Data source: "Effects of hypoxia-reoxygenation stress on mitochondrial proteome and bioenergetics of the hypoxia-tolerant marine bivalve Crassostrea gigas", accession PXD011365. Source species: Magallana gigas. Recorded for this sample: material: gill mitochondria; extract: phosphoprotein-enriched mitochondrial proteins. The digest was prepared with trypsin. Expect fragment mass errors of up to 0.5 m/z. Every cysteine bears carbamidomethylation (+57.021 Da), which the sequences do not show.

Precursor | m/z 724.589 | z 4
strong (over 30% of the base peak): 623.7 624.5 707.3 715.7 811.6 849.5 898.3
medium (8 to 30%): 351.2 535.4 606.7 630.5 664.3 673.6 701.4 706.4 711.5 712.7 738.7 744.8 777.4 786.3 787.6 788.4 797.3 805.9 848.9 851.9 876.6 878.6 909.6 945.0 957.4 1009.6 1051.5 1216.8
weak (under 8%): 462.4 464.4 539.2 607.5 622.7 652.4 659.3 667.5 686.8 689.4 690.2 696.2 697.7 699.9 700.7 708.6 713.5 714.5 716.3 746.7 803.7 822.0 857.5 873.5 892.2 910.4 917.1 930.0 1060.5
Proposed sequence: LHHDHPTFQEGSGQMDAETLEALFGK [almost certain, 99%]
Mods: none; Explained intensity: 40%; Cleavages seen: 12 of 25
Marked peaks: 351.2: y(3)+ | 464.4: y(4)+ | 535.4: y(5)+ | 606.7: b(16)+++ | 630.5: b(17)+++ | 664.3: y(6)+ | 673.6: b(18)+++ | 707.3: b(19)+++ | 744.8: b(20)+++ | 777.4: y(7)+ | 786.3: b(14)++ | 811.6: b(22)+++ | 849.5: b(23)+++ | 851.9: b(15)++ | 878.6: y(8)+ | 892.2: y(17)++ | 898.3: b(24)+++ | 909.6: b(16)++ | 945.0: b(17)++ | 1009.6: b(18)++ | 1216.8: b(22)++